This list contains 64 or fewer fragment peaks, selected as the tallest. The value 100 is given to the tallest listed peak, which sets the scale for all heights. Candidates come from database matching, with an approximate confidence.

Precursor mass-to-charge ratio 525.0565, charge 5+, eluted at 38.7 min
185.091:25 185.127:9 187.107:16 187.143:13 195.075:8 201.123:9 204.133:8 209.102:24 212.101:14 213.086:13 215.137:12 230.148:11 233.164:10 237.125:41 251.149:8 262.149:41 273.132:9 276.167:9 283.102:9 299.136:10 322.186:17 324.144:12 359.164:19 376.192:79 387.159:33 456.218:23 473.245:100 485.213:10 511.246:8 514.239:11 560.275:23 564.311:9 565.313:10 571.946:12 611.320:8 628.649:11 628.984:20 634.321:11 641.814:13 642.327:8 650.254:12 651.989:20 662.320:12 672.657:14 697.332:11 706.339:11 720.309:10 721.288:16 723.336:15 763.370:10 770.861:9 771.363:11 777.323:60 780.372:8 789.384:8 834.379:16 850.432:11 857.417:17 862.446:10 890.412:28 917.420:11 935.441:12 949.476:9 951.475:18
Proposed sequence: ETNWHALTKEEALAHLGC(+57.02)SPNSR (near certain)
Molecular formula: C111H173N35O37S; Precursor mass error: +0.3 ppm; Intensity explained: 67%; Backbone bonds with an ion: 12 of 22; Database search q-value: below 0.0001; Precursor neutral mass: 2620.246 Da; Order not fixed by the main ion series: E1-H5, A6-K9, A12-A14, S22-R23
Assignments:
185.09	int SP
185.13	int AL
187.14	int LT-CO
209.10	int HA
212.10	int PN
213.09	b2-H2O
215.14	int LT
230.15	int TK
237.13	y4 2+
251.15	int HL
262.15	y2
299.14	int SPN
322.19	int HAL
324.14	int WH
359.16	y3-NH3
376.19	y3
456.22	y4-NH3
473.25	y4
514.24	y9 2+
560.28	y5
641.81	y12 2+
651.99	y18 3+
706.34	y13 2+
720.31	y6
770.86	y14 2+
771.36	y14 2+ M+1
777.32	y7
789.38	b14-NH3 2+
834.38	b7-H2O
857.42	b15-H2O 2+
890.41	y8
935.44	b8-H2O
951.48	b17 2+

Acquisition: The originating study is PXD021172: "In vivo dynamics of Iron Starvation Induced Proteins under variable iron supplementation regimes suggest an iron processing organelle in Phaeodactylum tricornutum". Species sampled: Phaeodactylum tricornutum. Conditions of this sample: material: cells. The protein sample was treated with trypsin for digestion. MS instrument: Q Exactive Plus.